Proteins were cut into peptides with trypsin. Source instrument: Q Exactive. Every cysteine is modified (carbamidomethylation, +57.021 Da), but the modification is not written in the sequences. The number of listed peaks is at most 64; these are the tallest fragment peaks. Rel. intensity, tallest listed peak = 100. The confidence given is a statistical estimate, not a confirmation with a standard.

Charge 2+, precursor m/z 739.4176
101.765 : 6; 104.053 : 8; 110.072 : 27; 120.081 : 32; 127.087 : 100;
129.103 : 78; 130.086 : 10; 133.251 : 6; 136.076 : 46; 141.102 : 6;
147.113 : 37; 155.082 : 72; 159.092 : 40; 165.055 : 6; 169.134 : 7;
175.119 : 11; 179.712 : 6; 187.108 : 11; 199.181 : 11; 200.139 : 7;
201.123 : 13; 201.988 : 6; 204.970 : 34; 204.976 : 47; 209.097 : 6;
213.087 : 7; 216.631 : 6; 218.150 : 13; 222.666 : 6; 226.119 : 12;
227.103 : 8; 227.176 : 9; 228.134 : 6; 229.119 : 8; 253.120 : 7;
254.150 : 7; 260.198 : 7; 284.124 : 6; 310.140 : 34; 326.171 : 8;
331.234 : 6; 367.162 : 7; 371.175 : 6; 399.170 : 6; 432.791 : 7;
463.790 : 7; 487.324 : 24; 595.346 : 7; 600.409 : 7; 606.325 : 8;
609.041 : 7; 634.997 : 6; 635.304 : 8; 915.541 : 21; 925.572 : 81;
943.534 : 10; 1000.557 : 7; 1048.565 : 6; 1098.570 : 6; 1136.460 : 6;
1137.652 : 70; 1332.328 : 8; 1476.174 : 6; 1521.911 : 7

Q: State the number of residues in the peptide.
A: Residue count: 15.

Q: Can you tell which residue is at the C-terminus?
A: Lysine, written K.

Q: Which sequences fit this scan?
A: {"VSGPPDPIDLGVLAK": "very high"}

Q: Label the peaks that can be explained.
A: 925.572 is y9; 129.103 is y1-H2O; 1137.652 is y11; 147.113 is y1; 310.140 is int(PPD); 487.324 is y5; 218.150 is y2; 201.123 is y2-NH3; 226.119 is b3-H2O; 187.108 is b2; 130.086 is y1-NH3; 635.304 is int(PPDPID); 326.171 is int(DPI); 367.162 is int(GPPD); 200.139 is y2-H2O; 600.409 is y6; 595.346 is int(PIDLGV); 331.234 is y3